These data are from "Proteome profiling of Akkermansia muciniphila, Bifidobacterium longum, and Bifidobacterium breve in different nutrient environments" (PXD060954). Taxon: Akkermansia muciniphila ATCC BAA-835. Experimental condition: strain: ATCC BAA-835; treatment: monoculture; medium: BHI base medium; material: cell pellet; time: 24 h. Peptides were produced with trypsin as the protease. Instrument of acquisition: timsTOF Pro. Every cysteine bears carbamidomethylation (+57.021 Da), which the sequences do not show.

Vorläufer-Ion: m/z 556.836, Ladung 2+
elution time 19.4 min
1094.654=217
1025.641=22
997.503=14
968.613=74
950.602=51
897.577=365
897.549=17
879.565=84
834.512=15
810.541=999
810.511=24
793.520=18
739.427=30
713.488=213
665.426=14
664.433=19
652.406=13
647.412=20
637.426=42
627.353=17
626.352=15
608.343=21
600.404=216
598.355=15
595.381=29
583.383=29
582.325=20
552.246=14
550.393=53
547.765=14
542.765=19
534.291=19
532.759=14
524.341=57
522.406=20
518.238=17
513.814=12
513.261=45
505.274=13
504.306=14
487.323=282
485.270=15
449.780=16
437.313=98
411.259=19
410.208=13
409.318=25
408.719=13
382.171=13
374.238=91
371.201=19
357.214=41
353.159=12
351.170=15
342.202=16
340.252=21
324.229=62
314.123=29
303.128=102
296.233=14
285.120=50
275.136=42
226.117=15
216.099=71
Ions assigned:
374.238: y(3)
487.323: y(4)
600.404: y(5)
713.488: y(6)
810.541: y(7)
897.577: y(8)
968.613: y(9)
1025.641: y(10)
216.099: b(3)
303.128: b(4)
513.261: b(6)
626.352: b(7)
739.427: b(8)
357.214: y(3)-NH3
583.383: y(5)-NH3
793.520: y(7)-NH3
879.565: y(8)-H2O
950.602: y(9)-H2O
285.120: b(4)-H2O
382.171: b(5)-H2O
608.343: b(7)-H2O
834.512: b(9)-H2O
275.136: a(4)
485.270: a(6)
598.355: a(7)
324.229: internal PLI
411.259: internal SPLI
437.313: internal PLIL
550.393: internal PLILL
664.433: internal PLILLN
Best hit: SGASPLILLNK, 99%
Modifications: none | Chemical formula: C50H89N13O15 | Explained intensity: 79% | Backbone bonds with an ion: 8 of 10 | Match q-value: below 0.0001 | Species: Akkermansia muciniphila | Order taken from the database: L9-K11